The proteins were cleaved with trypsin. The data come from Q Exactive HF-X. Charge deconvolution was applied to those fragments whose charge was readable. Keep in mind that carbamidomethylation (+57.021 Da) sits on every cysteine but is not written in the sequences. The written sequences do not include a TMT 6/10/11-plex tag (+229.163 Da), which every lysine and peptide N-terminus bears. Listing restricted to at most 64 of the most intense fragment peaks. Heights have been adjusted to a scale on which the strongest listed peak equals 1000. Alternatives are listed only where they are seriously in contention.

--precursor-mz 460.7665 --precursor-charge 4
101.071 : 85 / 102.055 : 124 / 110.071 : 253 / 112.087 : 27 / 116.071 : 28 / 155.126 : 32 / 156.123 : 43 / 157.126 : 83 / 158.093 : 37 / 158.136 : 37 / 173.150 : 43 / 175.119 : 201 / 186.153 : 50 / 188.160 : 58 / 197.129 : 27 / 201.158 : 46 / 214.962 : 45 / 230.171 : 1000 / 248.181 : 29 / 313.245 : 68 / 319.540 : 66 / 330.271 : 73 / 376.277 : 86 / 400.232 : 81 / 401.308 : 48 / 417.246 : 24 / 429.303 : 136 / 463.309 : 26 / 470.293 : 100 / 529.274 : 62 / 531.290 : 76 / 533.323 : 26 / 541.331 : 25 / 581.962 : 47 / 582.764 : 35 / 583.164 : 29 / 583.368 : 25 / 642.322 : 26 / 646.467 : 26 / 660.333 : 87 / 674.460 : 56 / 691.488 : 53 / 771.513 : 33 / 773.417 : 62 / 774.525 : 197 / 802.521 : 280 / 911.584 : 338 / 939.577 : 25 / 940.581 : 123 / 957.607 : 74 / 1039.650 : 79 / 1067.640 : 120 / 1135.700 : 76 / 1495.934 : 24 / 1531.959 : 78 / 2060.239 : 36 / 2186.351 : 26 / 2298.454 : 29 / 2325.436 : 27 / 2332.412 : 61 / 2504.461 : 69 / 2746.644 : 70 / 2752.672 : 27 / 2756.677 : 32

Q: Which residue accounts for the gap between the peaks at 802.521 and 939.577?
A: The step is 137.056; histidine (H) has residue mass 137.059 and matches it.

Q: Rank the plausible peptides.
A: KSQHQLENLER (confidence 0.99)

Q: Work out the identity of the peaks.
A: {"immonium Q": 101.071, "immonium E": 102.055, "immonium H": 110.071, "immonium R-NH3": 112.087, "y1-NH3": 158.093, "y1": 175.119, "whole tag": 230.171, "y3": 417.246, "b4++": 470.293, "y4": 531.290, "y5-H2O": 642.322, "a2": 646.467, "y5": 660.333, "b2": 674.460, "y6": 773.417, "a3": 774.525, "b3": 802.521, "a4": 911.584, "b4": 939.577, "a5": 1039.650, "b5": 1067.640}

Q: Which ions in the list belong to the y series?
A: y1, y3, y4, y5 and y6.

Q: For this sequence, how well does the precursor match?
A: Taking 460.7665 as the calculated m/z, the error equals 0.0 ppm.

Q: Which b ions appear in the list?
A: b2, b3, b4 and b5.